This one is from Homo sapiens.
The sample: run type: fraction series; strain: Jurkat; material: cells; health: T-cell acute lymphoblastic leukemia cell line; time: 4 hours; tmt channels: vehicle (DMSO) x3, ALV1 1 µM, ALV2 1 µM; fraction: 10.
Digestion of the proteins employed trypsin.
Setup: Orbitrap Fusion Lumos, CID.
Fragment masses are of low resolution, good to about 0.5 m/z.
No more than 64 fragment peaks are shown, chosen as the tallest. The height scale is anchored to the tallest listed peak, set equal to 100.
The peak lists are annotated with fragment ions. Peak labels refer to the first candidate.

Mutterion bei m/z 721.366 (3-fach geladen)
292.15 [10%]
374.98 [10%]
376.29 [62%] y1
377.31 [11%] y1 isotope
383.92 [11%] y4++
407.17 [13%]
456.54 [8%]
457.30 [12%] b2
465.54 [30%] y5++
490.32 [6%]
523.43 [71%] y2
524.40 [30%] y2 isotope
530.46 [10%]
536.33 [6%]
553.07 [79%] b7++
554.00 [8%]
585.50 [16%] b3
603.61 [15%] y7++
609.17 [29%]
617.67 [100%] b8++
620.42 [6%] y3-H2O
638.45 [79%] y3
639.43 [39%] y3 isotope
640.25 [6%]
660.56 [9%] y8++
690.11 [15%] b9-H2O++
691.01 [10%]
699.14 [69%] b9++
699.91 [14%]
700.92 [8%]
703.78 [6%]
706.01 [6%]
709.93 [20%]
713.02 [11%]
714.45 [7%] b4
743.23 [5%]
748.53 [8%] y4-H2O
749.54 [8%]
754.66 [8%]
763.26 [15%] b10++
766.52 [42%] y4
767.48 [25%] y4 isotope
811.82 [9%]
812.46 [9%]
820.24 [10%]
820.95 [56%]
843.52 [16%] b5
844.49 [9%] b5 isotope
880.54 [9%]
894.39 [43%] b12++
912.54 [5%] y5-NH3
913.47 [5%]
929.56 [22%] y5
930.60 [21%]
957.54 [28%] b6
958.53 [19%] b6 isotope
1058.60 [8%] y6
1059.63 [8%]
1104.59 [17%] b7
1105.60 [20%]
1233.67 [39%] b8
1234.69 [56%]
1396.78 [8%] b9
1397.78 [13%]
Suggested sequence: [TMT6plex]-QVQEENFEYQDFK[TMT6plex], probability 0.99
Theoretical neutral mass: 2161.0733 Da | Matched intensity: 70% | Bonds covered: 11 of 12 | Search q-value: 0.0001 | Protein: Kinesin-like protein KIF14 (KIF14, Q15058) | Residues: 1482-1494 | Neutral mass: 2161.076 Da | Order taken from the database: Q1-V2